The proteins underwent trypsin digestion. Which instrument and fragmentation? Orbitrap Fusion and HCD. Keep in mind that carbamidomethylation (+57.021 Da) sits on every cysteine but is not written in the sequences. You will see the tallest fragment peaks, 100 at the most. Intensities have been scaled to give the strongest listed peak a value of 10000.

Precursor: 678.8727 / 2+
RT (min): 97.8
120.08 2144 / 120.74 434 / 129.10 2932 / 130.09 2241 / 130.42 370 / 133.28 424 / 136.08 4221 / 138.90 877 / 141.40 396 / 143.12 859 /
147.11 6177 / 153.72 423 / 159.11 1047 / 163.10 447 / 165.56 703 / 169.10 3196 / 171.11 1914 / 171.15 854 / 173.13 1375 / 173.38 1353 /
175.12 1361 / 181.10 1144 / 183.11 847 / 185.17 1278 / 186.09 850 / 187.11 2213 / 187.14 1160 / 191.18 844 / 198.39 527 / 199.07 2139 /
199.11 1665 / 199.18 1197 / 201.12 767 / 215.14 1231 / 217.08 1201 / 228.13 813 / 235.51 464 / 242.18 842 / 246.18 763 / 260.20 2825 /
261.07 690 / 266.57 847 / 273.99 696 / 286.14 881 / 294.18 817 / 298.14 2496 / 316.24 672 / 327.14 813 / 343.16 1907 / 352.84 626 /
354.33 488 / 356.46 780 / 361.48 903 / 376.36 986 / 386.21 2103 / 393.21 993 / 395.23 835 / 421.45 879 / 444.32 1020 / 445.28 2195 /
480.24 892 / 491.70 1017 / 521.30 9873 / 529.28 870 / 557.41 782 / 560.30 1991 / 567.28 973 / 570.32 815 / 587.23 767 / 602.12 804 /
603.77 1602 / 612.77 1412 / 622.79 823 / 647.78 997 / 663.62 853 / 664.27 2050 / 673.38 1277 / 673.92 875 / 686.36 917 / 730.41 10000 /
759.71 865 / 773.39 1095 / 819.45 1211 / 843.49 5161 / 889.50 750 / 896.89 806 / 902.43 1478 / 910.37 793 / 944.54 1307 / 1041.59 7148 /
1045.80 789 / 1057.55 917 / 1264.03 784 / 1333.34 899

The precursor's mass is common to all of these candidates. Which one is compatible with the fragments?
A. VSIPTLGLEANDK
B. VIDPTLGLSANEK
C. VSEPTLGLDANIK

Choose C, VSEPTLGLDANIK. Matched b and y ions by option: 4 for A, 1 for B and 10 for C.

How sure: high, 99%
Peak annotations: 129.10 is y(1)-18, 130.09 is y(1)-17, 143.12 is int LG-28, 147.11 is y(1), 159.11 is a(2), 169.10 is b(2)-18, 171.11 is int LG, 181.10 is int PT-18, 186.09 is int AN, 187.11 is b(2), 187.14 is int TL-28, 199.07 is int SE-18, 199.11 is int PT, 215.14 is int TL, 217.08 is int SE, 228.13 is int NI, 242.18 is y(2)-18, 260.20 is y(2), 286.14 is int GLD, 298.14 is b(3)-18, 445.28 is y(4), 521.30 is y(10)(2+), 560.30 is y(5), 730.41 is y(7), 843.49 is y(8), 944.54 is y(9), 1041.59 is y(10)